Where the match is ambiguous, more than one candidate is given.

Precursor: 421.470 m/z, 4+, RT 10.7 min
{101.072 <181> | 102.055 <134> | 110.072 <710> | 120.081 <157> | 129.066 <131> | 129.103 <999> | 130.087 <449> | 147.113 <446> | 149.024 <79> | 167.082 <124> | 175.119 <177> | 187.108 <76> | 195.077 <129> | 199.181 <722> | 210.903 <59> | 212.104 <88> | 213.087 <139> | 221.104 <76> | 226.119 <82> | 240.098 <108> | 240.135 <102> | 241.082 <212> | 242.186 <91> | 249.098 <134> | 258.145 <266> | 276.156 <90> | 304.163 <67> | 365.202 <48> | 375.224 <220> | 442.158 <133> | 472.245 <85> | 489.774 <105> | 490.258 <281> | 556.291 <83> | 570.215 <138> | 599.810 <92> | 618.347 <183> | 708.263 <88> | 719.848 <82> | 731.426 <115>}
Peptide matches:
* LIQ[Deamidated]ESDQHLKDVEK (95%)
Modified residues: deamidation on Q3; Elemental formula: C72H119N19O27; Calculated mass: 1681.8523 Da; Share of listed intensity explained: 66%; Bonds covered: 7 of 13; Protein: Transcription elongation regulator 1 (TCERG1, O14776); Organism: Homo sapiens; Neutral mass: 1681.851 Da
Peaks accounted for: Imm-Q = 101.072, Imm-E = 102.055, Imm-H = 110.072, y1-H2O = 129.103, y1-NH3 = 130.087, y1 = 147.113, a2 = 199.181, int. LK = 242.186, y2-H2O = 258.145, y2 = 276.156, y3 = 375.224, y4-H2O = 472.245, y8-H2O++ = 489.774, y9++ = 556.291, y10++ = 599.810, y5 = 618.347, y12-H2O++ = 719.848, y6 = 731.426

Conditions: This sample is of Homo sapiens origin. Sample conditions: material: primary fibroblasts; treatment: untreated control; extract: nuclear protein fraction; method: LC-MS/MS Q Exactive, data-dependent, label-free. The protease used was trypsin. Fragmented using HCD.